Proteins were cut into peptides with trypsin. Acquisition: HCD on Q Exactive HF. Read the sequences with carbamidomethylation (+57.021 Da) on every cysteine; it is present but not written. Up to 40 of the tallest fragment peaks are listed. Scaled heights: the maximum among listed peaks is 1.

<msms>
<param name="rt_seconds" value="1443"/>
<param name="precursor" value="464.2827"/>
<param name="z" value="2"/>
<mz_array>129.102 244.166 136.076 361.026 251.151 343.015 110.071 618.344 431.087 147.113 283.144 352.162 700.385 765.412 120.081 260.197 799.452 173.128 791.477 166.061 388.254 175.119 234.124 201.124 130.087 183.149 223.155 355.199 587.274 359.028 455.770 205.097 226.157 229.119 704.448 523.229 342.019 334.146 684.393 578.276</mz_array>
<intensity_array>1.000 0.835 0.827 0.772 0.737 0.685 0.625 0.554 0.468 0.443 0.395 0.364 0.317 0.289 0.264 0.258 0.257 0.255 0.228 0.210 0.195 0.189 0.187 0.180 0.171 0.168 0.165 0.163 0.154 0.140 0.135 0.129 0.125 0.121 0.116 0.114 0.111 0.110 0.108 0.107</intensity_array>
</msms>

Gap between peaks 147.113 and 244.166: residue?
Between the peaks lies a gap of 97.053, matching proline (P), for which the residue mass is 97.053.

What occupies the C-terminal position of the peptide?
K, that is, lysine.

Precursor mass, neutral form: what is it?
It is 926.551 Da, since (m/z − 1.00728) × 2 gives that value.

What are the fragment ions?
147.113 = y1, 244.166 = y2, 700.385 = y6, 799.452 = y7, 684.393 = b6, 129.102 = y1-H2O, 130.087 = y1-NH3, 226.157 = y2-H2O, 355.199 = y3-H2O, 455.770 = p-NH3^2+

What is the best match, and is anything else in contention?
KVEVVEPK, 0.99

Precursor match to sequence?
The calculated value is m/z 464.2791, and the resulting error is +7.7 ppm.

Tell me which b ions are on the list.
b6.

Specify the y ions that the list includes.
y1, y2, y6 and y7.